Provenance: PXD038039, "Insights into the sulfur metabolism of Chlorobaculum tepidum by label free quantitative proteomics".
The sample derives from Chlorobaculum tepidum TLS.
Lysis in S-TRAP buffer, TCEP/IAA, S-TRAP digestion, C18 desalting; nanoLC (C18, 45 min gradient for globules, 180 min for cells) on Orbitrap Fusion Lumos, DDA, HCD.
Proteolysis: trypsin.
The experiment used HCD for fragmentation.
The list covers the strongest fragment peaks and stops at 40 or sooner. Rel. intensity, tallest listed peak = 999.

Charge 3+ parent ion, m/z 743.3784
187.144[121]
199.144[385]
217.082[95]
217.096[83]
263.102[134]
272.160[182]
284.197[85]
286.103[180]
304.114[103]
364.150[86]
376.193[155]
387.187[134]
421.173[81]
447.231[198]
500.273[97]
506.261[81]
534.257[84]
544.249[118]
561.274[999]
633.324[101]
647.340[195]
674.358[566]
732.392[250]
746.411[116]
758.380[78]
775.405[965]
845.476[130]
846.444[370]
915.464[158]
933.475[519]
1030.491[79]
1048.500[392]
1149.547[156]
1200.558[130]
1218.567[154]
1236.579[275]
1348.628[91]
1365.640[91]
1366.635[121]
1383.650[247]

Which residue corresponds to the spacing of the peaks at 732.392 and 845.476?
The distance between the peaks is 113.084, which fits the residue mass of leucine or isoleucine (L/I), 113.084.

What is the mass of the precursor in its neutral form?
The value is 2227.113 Da, the product of (m/z − 1.00728) and 3.

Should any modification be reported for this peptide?
Negative.

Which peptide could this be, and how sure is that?
VVFDTGLLFSTDSATLNANSR
Match confidence: high
Close rivals: n/a

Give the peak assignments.
376.193 (y3) | 447.231 (y4) | 561.274 (y5) | 674.358 (y6) | 775.405 (y7) | 846.444 (y8) | 933.475 (y9) | 1048.500 (y10) | 1149.547 (y11) | 1236.579 (y12) | 1383.650 (y13) | 199.144 (b2) | 732.392 (b7) | 845.476 (b8) | 544.249 (y5-NH3) | 758.380 (y7-NH3) | 915.464 (y9-H2O) | 1030.491 (y10-H2O) | 1218.567 (y12-H2O) | 1365.640 (y13-H2O) | 1366.635 (y13-NH3) | 217.082 (int. DT) | 263.102 (int. FD) | 272.160 (int. TGL) | 284.197 (int. GLL) | 286.103 (int. STD-H2O) | 304.114 (int. STD) | 364.150 (int. FDT) | 387.187 (int. DTGL) | 421.173 (int. FDTG)

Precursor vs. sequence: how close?
Error +0.6 ppm vs. calculated m/z 743.3780.

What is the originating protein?
OmpA family protein (CT1353, Q8KCR0), residues 106 to 126.

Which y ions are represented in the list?
y3, y4, y5, y6, y7, y8, y9, y10, y11, y12 and y13.